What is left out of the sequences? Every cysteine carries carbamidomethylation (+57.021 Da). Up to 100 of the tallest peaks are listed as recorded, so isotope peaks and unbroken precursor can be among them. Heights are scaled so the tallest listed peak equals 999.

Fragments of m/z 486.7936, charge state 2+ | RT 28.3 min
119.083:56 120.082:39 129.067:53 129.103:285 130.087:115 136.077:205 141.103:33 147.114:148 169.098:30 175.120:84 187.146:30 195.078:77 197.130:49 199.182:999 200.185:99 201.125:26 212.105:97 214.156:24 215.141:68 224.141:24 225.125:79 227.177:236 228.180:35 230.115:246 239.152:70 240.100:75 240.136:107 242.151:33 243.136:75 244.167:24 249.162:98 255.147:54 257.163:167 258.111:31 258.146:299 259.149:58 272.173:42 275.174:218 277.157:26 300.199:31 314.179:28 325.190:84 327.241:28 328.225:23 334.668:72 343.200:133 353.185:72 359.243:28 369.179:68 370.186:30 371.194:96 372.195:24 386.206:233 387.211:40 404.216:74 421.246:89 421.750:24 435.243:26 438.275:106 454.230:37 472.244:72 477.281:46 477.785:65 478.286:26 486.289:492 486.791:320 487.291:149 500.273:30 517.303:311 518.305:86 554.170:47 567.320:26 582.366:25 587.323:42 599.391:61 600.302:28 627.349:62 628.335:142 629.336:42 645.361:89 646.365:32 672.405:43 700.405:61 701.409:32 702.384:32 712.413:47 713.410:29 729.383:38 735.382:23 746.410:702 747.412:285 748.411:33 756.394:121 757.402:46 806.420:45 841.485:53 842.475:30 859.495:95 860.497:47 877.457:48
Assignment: LLTQLEQK
Reliability: 99%
Modified residues: none
Chemical formula: C43H77N11O14
Explained intensity: 73%
Cleavages seen: 7 of 7
Taxon: Homo sapiens
Measured neutral mass: 971.573 Da
Residues the ladder does not order: none
Identified fragments: 199.182: a2 | 746.410: y6 | 486.791: precursor++ | 517.303: y4 | 258.146: y2-NH3 | 747.412: y6 iso1 | 129.103: y1-H2O | 230.115: int TQ | 227.177: b2 | 386.206: y3-H2O | 275.174: y2 | 257.163: y2-H2O | 487.291: precursor++ iso1 | 147.114: y1 | 628.335: y5-NH3 | 343.200: int LTQ | 130.087: y1-NH3 | 438.275: b4-H2O | 200.185: a2 iso1 | 212.105: int TQ-H2O | 371.194: int QLE | 859.495: y7 | 645.361: y5 | 421.246: y7-H2O++ | 518.305: y4 iso1 | 325.190: int LTQ-H2O | 225.125: int LE-H2O | 243.136: int LE | 240.100: int EQ-H2O | 404.216: y3 | 472.244: int TQLE | 353.185: int QLE-H2O | 215.141: int LT | 477.785: precursor-H2O++ | 627.349: y5-H2O | 259.149: y2-NH3 iso1 | 841.485: y7-H2O | 197.130: int LT-H2O | 860.497: y7 iso1 | 629.336: y5-NH3 iso1 | 387.211: y3-H2O iso1 | 729.383: y6-NH3 | 228.180: b2 iso1 | 242.151: int QL | 748.411: y6 iso2 | 646.365: y5 iso1 | 258.111: int EQ | 842.475: y7-NH3 | 500.273: y4-NH3 | 187.146: int LT-CO | 314.179: y5-H2O++ | 478.286: precursor-H2O++ iso1 | 214.156: int QL-CO | 372.195: int QLE iso1 | 421.750: y7-H2O++ iso1 | 328.225: b3

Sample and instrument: organism=Homo sapiens. The experiment used HCD for fragmentation.